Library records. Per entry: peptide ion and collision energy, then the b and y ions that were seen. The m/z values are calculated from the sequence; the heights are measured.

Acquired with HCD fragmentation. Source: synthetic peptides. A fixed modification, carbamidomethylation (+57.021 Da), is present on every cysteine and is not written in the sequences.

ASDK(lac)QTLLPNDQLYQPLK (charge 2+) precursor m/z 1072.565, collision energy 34
147.113 : 11 [y1]
159.076 : 3 [b2]
260.197 : 5 [y2]
357.250 : 33 [y3]
474.219 : 14 [b4]
485.308 : 8 [y4]
602.278 : 7 [b5]
648.372 : 17 [y5]
703.326 : 8 [b6]
761.456 : 5 [y6]
816.410 : 8 [b7]
889.514 : 8 [y7]
894.444 : 2 [b15 2+]
929.494 : 2 [b8]
1004.541 : 4 [y8]
1118.584 : 4 [y9]
1215.637 : 100 [y10]
1328.721 : 30 [y11]
1441.805 : 10 [y12]
1542.853 : 11 [y13]

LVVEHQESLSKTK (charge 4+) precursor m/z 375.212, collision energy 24
147.113 : 6 [y1]
213.160 : 16 [b2]
232.147 : 6 [y4 2+]
248.160 : 13 [y2]
332.205 : 4 [y6 2+]
353.193 : 11 [y9 3+]
376.255 : 5 [y3]
396.207 : 4 [y10 3+]
417.563 : 4 [b11 3+]
429.230 : 100 [y11 3+]
460.756 : 4 [y8 2+]
462.253 : 30 [y12 3+]
463.287 : 44 [y4]
529.285 : 54 [y9 2+]
576.372 : 14 [y5]
593.807 : 70 [y10 2+]
625.841 : 1 [b11 2+]
643.341 : 52 [y11 2+]
663.404 : 15 [y6]
792.446 : 8 [y7]
920.505 : 9 [y8]
922.463 : 2 [b8]

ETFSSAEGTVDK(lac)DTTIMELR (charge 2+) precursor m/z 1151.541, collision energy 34
175.119 : 72 [y1]
231.098 : 11 [b2]
288.203 : 66 [y2]
548.286 : 38 [y4]
661.370 : 19 [y5]
752.310 : 13 [b7]
863.466 : 74 [y7]
978.492 : 39 [y8]
1178.609 : 61 [y9]
1293.635 : 100 [y10]
1392.704 : 46 [y11]
1493.752 : 23 [y12]
1550.773 : 85 [y13]
1679.816 : 44 [y14]